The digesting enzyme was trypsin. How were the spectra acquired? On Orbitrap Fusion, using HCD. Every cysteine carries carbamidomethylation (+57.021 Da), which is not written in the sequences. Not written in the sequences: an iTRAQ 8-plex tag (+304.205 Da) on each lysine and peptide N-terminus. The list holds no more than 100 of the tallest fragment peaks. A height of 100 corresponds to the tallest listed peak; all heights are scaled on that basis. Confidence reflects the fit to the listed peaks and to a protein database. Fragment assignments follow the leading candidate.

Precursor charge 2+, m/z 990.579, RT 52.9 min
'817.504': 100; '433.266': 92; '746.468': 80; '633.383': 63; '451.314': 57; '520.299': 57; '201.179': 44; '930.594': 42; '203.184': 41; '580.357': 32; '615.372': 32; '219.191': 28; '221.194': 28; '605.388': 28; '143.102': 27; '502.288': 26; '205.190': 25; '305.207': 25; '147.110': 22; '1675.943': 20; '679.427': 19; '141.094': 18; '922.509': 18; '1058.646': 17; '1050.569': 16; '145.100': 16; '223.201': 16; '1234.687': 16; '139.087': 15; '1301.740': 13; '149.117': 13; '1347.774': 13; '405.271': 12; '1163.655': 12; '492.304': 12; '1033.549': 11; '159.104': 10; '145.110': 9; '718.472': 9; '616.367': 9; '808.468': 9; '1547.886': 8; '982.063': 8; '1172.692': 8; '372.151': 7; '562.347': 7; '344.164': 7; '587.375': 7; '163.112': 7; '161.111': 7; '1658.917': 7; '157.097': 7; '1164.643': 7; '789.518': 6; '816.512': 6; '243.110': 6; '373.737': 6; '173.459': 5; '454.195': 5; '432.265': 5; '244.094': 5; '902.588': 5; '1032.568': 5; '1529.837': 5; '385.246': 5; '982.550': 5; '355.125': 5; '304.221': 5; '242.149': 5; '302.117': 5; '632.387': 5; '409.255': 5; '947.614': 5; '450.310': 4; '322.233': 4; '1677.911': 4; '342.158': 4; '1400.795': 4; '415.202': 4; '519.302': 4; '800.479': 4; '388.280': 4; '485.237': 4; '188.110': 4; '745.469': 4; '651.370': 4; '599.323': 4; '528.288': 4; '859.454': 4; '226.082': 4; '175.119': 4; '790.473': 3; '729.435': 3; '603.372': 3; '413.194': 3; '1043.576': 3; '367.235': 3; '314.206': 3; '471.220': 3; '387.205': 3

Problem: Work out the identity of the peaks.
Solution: y1+ at 451.31, y2+ at 580.36, y3+ at 679.43, y4+ at 808.47, y5+ at 922.51, y6+ at 1050.57, y7+ at 1163.66, y8+ at 1234.69, y9+ at 1347.77, y11+ at 1547.89, b1+ at 433.27, b2+ at 520.30, b3+ at 633.38, b4+ at 746.47, b5+ at 817.50, b6+ at 930.59, b7+ at 1058.65, b8+ at 1172.69, b9+ at 1301.74, b10+ at 1400.80, b11+ at 1529.84, y2-H2O+ at 562.35, y6-H2O+ at 1032.57, y6-NH3+ at 1033.55, b2-H2O+ at 502.29, b3-H2O+ at 615.37, b4-NH3+ at 729.44, b5-NH3+ at 800.48, a1+ at 405.27, a2+ at 492.30, a3+ at 605.39, a4+ at 718.47, a6+ at 902.59, parent-NH3++ at 982.06, internal-NE-H2O at 226.08, internal-IQ at 242.15, internal-QN at 243.11, internal-NE at 244.09, internal-SIL at 314.21, internal-QNE at 372.15, internal-SILA at 385.25, internal-QNEV at 471.22

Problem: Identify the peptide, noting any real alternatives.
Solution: QSILAIQNEVEK - 99%

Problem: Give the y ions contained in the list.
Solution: y1, y2, y3, y4, y5, y6, y7, y8, y9 and y11.

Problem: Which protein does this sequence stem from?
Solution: Actinin alpha 2 (ACTN2, A0A8D1QD64), residues 573 to 584.

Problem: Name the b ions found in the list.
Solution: b1, b2, b3, b4, b5, b6, b7, b8, b9, b10 and b11.